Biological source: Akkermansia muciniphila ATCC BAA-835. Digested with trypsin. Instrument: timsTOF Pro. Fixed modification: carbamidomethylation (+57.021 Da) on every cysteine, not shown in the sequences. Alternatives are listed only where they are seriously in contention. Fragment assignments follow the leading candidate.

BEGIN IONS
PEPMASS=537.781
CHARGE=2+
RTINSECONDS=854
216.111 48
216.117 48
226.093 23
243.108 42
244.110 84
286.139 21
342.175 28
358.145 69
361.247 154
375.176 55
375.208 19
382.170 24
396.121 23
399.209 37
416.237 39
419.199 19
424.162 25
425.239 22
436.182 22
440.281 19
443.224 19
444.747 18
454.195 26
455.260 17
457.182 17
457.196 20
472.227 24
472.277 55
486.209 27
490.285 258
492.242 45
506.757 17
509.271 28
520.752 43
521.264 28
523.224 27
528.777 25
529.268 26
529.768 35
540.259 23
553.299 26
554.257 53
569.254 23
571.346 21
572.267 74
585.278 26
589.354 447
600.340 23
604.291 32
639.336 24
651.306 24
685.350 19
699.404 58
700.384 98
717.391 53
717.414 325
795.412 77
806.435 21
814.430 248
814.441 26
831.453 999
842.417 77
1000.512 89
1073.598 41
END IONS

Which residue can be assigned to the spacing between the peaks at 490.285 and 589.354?
Peak-to-peak difference 99.069; matches valine (V), residue mass 99.068.

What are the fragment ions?
y3 (361.247), y4 (490.285), y5 (589.354), y6 (717.414), y7 (831.453), y7^2 (416.237), y8^2 (509.271), b2 (244.110), b3 (358.145), b4 (486.209), b5 (585.278), y4-H2O (472.277), y5-H2O (571.346), y6-H2O (699.404), y6-NH3 (700.384), y7-NH3 (814.430), y8-NH3 (1000.512), b2-H2O (226.093), a2 (216.111), precursor-H2O^2 (528.777), precursor-NH3^2 (529.268), internal NQ (243.108), internal NQV (342.175)

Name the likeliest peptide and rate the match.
{"GWNQVETLK": "99%"}

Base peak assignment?
What appears at m/z 831.453 is y7, namely the last 7 residues (NQVETLK), charge 1+.

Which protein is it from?
tRNA-specific adenosine deaminase (tadA, B2UR34), residues 49 to 57.

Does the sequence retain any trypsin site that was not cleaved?
No.

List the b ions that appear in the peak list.
b2, b3, b4 and b5.